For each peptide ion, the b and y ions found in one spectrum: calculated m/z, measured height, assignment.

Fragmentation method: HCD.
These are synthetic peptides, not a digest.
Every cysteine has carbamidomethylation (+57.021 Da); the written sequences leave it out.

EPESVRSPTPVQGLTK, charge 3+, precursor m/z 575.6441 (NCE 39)
Masse 742.446, Int. 999 (y7) / Masse 147.113, Int. 989 (y1) / Masse 418.266, Int. 435 (y4)
Masse 248.160, Int. 422 (y2) / Masse 546.325, Int. 323 (y5) / Masse 645.393, Int. 308 (y6)
Masse 739.386, Int. 291 (b14(2+)) / Masse 685.394, Int. 211 (y13(2+)) / Masse 371.727, Int. 200 (y7(2+))
Masse 749.915, Int. 89 (y14(2+)) / Masse 227.103, Int. 80 (b2) / Masse 361.245, Int. 80 (y3)
Masse 592.343, Int. 67 (y11(2+)) / Masse 698.347, Int. 60 (b6)

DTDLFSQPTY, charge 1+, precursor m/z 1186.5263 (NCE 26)
Masse 380.182, Int. 999 (y3) / Masse 445.193, Int. 898 (b4) / Masse 592.261, Int. 898 (b5)
Masse 332.109, Int. 504 (b3) / Masse 807.352, Int. 420 (b7) / Masse 679.293, Int. 334 (b6)
Masse 508.240, Int. 223 (y4) / Masse 283.129, Int. 145 (y2) / Masse 595.272, Int. 81 (y5)
Masse 742.341, Int. 61 (y6) / Masse 904.405, Int. 41 (b8) / Masse 217.082, Int. 31 (b2)
Masse 1005.452, Int. 28 (b9) / Masse 855.425, Int. 22 (y7) / Masse 182.081, Int. 5 (y1)

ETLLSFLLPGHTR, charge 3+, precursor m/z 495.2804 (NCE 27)
Masse 567.300, Int. 999 (y5) / Masse 284.154, Int. 293 (y5(2+)) / Masse 514.288, Int. 261 (y9(2+))
Masse 680.384, Int. 179 (y6) / Masse 570.830, Int. 107 (y10(2+)) / Masse 470.772, Int. 93 (y8(2+))
Masse 793.468, Int. 90 (y7) / Masse 340.696, Int. 89 (y6(2+)) / Masse 207.116, Int. 66 (y3(2+))
Masse 470.247, Int. 53 (y4) / Masse 397.238, Int. 43 (y7(2+)) / Masse 231.098, Int. 41 (b2)
Masse 627.372, Int. 37 (y11(2+)) / Masse 1027.568, Int. 30 (y9) / Masse 344.182, Int. 26 (b3)
Masse 691.366, Int. 22 (b6) / Masse 940.536, Int. 17 (y8) / Masse 413.226, Int. 15 (y3)
Masse 804.450, Int. 14 (b7) / Masse 276.167, Int. 11 (y2) / Masse 175.119, Int. 10 (y1)
Masse 457.266, Int. 8 (b4) / Masse 677.896, Int. 5 (y12(2+)) / Masse 235.627, Int. 4 (y4(2+))
Masse 917.534, Int. 2 (b8)

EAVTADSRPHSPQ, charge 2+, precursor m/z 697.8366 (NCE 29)
Masse 244.129, Int. 999 (y2) / Masse 201.087, Int. 539 (b2) / Masse 1095.518, Int. 487 (y10)
Masse 1151.544, Int. 299 (b11) / Masse 994.470, Int. 276 (y9) / Masse 923.433, Int. 258 (y8)
Masse 548.263, Int. 245 (y10(2+)) / Masse 808.406, Int. 242 (y7) / Masse 331.161, Int. 240 (y3)
Masse 597.797, Int. 204 (y11(2+)) / Masse 300.155, Int. 172 (b3) / Masse 1064.512, Int. 137 (b10)
Masse 565.273, Int. 136 (y5) / Masse 830.400, Int. 118 (b8) / Masse 147.076, Int. 93 (y1)
Masse 401.203, Int. 72 (b4) / Masse 633.315, Int. 69 (y12(2+)) / Masse 1194.586, Int. 64 (y11)
Masse 576.276, Int. 54 (b11(2+)) / Masse 624.802, Int. 49 (b12(2+)) / Masse 721.374, Int. 42 (y6)
Masse 497.739, Int. 33 (y9(2+)) / Masse 404.707, Int. 32 (y7(2+)) / Masse 532.760, Int. 30 (b10(2+))
Masse 587.267, Int. 23 (b6) / Masse 472.240, Int. 19 (b5) / Masse 468.220, Int. 13 (y4)
Masse 462.220, Int. 12 (y8(2+)) / Masse 927.453, Int. 8 (b9) / Masse 674.299, Int. 5 (b7)

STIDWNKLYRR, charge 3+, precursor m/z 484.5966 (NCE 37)
Masse 518.296, Int. 999 (y7(2+)) / Masse 575.809, Int. 794 (y8(2+)) / Masse 632.352, Int. 526 (y9(2+))
Masse 175.119, Int. 306 (y1) / Masse 189.087, Int. 168 (b2) / Masse 425.256, Int. 119 (y6(2+))
Masse 682.875, Int. 65 (y10(2+)) / Masse 368.235, Int. 57 (y5(2+)) / Masse 607.367, Int. 45 (y4)
Masse 494.283, Int. 44 (y3) / Masse 849.505, Int. 44 (y6)

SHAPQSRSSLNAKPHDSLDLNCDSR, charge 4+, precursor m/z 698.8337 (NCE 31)
Masse 225.098, Int. 999 (b2) / Masse 856.745, Int. 893 (y23(3+)) / Masse 857.424, Int. 891 (b16(2+))
Masse 833.066, Int. 677 (y22(3+)) / Masse 296.135, Int. 600 (b3) / Masse 262.151, Int. 434 (y2)
Masse 714.812, Int. 306 (y12(2+)) / Masse 1079.479, Int. 195 (y9) / Masse 764.336, Int. 162 (y6)
Masse 1194.505, Int. 136 (y10) / Masse 879.362, Int. 135 (y7) / Masse 1428.617, Int. 122 (y12)
Masse 851.412, Int. 120 (b8) / Masse 571.952, Int. 84 (b16(3+)) / Masse 666.286, Int. 69 (y11(2+))
Masse 533.610, Int. 56 (b15(3+)) / Masse 651.252, Int. 49 (y5) / Masse 992.447, Int. 46 (y8)
Masse 618.808, Int. 42 (b12(2+)) / Masse 175.119, Int. 39 (y1) / Masse 844.395, Int. 38 (b23(3+))